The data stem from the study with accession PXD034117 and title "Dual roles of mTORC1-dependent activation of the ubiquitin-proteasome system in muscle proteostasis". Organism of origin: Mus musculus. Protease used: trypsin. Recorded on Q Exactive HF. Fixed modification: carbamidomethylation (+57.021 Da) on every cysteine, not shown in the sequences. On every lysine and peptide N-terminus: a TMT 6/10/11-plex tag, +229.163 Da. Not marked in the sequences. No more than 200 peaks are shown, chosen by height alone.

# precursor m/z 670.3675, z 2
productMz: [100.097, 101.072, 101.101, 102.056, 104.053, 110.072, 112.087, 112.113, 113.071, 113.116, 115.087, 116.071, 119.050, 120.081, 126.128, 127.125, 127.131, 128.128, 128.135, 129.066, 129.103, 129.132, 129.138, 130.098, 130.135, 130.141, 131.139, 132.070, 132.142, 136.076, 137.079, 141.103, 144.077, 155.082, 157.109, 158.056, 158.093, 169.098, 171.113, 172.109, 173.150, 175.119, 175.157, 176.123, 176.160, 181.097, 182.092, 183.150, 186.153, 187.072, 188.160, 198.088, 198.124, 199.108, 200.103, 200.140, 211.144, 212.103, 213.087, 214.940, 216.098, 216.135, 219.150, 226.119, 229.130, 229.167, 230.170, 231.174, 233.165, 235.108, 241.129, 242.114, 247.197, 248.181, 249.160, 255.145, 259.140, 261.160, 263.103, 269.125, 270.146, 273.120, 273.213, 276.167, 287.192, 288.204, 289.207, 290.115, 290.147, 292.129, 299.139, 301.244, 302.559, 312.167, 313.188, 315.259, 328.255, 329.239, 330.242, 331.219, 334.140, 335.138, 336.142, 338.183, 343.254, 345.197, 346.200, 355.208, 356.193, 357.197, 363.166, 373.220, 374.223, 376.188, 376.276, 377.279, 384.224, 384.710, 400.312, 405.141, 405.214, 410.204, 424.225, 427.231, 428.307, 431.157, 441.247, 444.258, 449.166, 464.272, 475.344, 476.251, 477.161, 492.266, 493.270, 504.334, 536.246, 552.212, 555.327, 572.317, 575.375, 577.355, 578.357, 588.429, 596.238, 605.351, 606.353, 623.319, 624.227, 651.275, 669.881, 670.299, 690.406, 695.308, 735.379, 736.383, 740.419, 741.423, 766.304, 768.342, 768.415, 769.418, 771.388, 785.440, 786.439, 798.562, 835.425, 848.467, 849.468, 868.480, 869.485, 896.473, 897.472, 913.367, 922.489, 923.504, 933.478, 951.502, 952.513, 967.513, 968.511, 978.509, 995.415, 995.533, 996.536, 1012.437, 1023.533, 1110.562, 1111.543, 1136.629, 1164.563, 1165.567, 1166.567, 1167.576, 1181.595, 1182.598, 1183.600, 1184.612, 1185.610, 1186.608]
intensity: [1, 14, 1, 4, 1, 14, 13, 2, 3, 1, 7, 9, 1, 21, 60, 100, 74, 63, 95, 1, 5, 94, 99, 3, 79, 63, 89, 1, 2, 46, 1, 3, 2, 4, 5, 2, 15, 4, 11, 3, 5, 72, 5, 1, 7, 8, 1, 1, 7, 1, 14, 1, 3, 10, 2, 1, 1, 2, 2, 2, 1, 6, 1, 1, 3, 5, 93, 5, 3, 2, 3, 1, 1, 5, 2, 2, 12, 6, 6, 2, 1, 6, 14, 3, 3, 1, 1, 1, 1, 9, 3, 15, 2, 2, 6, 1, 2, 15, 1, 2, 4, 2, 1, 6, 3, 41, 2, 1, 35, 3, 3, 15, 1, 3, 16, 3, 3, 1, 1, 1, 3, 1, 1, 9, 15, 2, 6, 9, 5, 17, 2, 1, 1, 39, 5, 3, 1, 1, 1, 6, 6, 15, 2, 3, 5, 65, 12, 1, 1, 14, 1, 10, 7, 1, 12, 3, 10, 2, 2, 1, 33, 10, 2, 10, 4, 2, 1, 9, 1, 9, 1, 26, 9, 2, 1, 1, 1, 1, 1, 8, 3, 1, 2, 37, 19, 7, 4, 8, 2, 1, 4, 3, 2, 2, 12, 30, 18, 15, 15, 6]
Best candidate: DFLYQAPTR
Est. probability: 99%
Elemental formula: C59[13C]4H95N14[15N]O17; Monoisotopic mass: 1338.7135 Da; Intensity explained: 76%; Backbone bonds with an ion: 8 of 8; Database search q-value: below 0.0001; Source protein: Transmembrane protein 161A (Tmem161a, Q8VCA6); Protein's organism: Mus musculus; Residues whose order the peaks leave open: none
Ions assigned:
imm(Q)	101.072
imm(R-NH3)	112.087
imm(F)	120.081
reporter	126.128
reporter	127.125
reporter	127.131
reporter	128.128
reporter	128.135
reporter	129.132
reporter	129.138
reporter	130.135
reporter	130.141
reporter	131.139
reporter M+1	132.142
imm(Y)	136.076
imm(Y) M+1	137.079
internal AP-CO	141.103
y1-H2O	157.109
y1-NH3	158.093
internal AP	169.098
internal PT-CO	171.113
internal QA-CO	172.109
y1	175.119
y1 M+1	176.123
internal PT-H2O	181.097
internal PT	199.108
internal QA	200.103
whole tag	230.170
whole tag M+1	231.174
internal FL-CO	233.165
y2-NH3	259.140
internal FL	261.160
internal APT	270.146
y2	276.167
internal YQ	292.129
b1	345.197
b1 M+1	346.200
y3-H2O	355.208
y3-NH3	356.193
y3-NH3 M+1	357.197
internal YQA	363.166
y3	373.220
y3 M+1	374.223
internal LYQ	405.214
internal FLY	424.225
y4-NH3	427.231
y4	444.258
a2	464.272
internal LYQA	476.251
b2	492.266
b2 M+1	493.270
y5	572.317
a3	577.355
a3 M+1	578.357
b3	605.351
b3 M+1	606.353
y6	735.379
y6 M+1	736.383
a4	740.419
a4 M+1	741.423
b4	768.415
b4 M+1	769.418
y7	848.467
y7 M+1	849.468
a5	868.480
a5 M+1	869.485
b5	896.473
b5 M+1	897.472
b6	967.513
b6 M+1	968.511
y8-NH3	978.509
y8	995.533
y8 M+1	996.536